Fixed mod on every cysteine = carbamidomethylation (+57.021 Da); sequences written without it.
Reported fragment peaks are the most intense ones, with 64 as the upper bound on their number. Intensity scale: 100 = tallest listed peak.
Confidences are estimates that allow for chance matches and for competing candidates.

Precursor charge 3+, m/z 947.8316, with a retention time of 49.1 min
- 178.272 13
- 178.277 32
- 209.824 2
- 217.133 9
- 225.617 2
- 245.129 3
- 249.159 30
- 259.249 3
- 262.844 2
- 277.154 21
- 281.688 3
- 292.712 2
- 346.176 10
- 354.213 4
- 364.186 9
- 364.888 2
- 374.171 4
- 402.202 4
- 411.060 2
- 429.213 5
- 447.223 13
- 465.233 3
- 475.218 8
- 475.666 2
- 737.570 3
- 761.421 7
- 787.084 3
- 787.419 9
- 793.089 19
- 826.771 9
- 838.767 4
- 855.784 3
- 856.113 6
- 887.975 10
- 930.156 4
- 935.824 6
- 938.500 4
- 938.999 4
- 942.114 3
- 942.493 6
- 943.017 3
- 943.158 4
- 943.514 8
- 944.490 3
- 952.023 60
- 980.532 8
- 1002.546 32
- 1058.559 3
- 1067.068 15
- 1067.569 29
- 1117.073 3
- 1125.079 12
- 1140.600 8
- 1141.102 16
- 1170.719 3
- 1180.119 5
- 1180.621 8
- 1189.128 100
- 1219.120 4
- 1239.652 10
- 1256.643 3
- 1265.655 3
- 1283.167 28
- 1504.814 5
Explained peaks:
- 761.421: y13^2+
- 952.023: y17^2+
- 1002.546: y18^2+
- 1067.068: y19^2+
- 1140.600: y20^2+
- 1189.128: y21^2+
- 1239.652: y22^2+
- 826.771: y22^3+
- 1283.167: y23^2+
- 855.784: y23^3+
- 277.154: b2
- 364.186: b3
- 465.233: b4
- 1504.814: y13-NH3
- 943.017: y17-H2O^2+
- 943.514: y17-NH3^2+
- 1058.559: y19-NH3^2+
- 1180.119: y21-H2O^2+
- 1180.621: y21-NH3^2+
- 346.176: b3-H2O
- 447.223: b4-H2O
- 249.159: a2
- 217.133: internal-PF-CO
- 245.129: internal-PF
- 374.171: internal-PFE
- 475.218: internal-TPFE
- 856.113: y23^3+ isotope
- 1067.569: y19^2+ isotope
- 1141.102: y20^2+ isotope
Plausible peptides:
1. YLSTPFETPNGLPSSSYLLRVRSEK, 0.90
Elemental formula: C128H201N33O40 | Theoretical neutral mass: 2840.4709 Da | Precursor error: +0.7 ppm | Share of listed intensity explained: 70% | Cleavages seen: 8 of 24 | Taxon: Saccharomyces cerevisiae

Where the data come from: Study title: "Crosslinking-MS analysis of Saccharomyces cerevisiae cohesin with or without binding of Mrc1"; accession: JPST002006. The biological material was derived from Saccharomyces cerevisiae. Sample details: material: purified proteins (cohesin, Tof1-Csm3, Chl1); treatment: with Mrc1; extract: size exclusion chromatography crosslink enrichment; fraction: SEC fraction 7. Enzyme: trypsin. The instrument was Orbitrap Fusion Lumos.